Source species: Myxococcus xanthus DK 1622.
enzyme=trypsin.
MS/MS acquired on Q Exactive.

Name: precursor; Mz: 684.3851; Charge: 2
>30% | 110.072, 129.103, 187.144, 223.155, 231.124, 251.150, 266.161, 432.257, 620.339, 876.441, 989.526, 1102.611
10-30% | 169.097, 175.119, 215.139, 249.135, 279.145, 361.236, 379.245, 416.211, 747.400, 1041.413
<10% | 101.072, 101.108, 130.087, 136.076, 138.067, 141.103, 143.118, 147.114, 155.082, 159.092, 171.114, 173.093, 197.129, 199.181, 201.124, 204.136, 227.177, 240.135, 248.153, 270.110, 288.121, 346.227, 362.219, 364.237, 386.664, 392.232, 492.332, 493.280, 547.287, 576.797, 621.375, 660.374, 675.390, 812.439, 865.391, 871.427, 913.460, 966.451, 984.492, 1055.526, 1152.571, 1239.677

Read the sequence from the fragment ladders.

The precursor, m/z 684.3851 with charge state 2+, has neutral mass 1366.756 Da.

The y ladder begins at 19.018 (water plus a proton) and is read from the C-terminus:
y1 175.119: +156.101 = R
y? 432.257: +257.138 = a gap that fits E + K, or R + T (order open)
y? 547.287: +115.030 = D
y? 660.374: +113.087 = L/I
y? 747.400: +87.026 = S
y? 876.441: +129.041 = E
y? 989.526: +113.085 = L/I
y? 1102.611: +113.085 = L/I
y? 1239.677: +137.066 = H
From the last y ion to the whole peptide (MH+): 128.09 = K

b ions in order from the N-terminus, measured from a proton (1.007):
b2 266.161: +265.154 = a gap that fits H + K (order open)
b3 379.245: +113.084 = L/I
b4 492.332: +113.087 = L/I
b5 621.375: +129.043 = E

Partial sequence: KHLLESLD[gap 257.138]R. Mass does not tell L from I, so L stands for either.

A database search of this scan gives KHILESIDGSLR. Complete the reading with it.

GSL weighs 257.138, for the gap of 257.138.
The whole peptide comes to 1366.757 Da, against 1366.756 measured.

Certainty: high, 99%
Labelled peaks: 101.108 [a1+], 110.072 [imm. H], 175.119 [y1+], 199.181 [int. IL-CO], 201.124 [int. SI], 223.155 [int. HI-CO], 227.177 [int. IL], 248.153 [b2-H2O+], 249.135 [b2-NH3+], 251.150 [int. HI], 266.161 [b2+], 361.236 [b3-H2O+], 362.219 [b3-NH3+], 364.237 [int. HIL], 379.245 [b3+], 432.257 [y4+], 492.332 [b4+], 493.280 [int. HILE], 547.287 [y5+], 620.339 [y11++], 621.375 [b5+], 660.374 [y6+], 747.400 [y7+], 876.441 [y8+], 989.526 [y9+], 1102.611 [y10+], 1239.677 [y11+]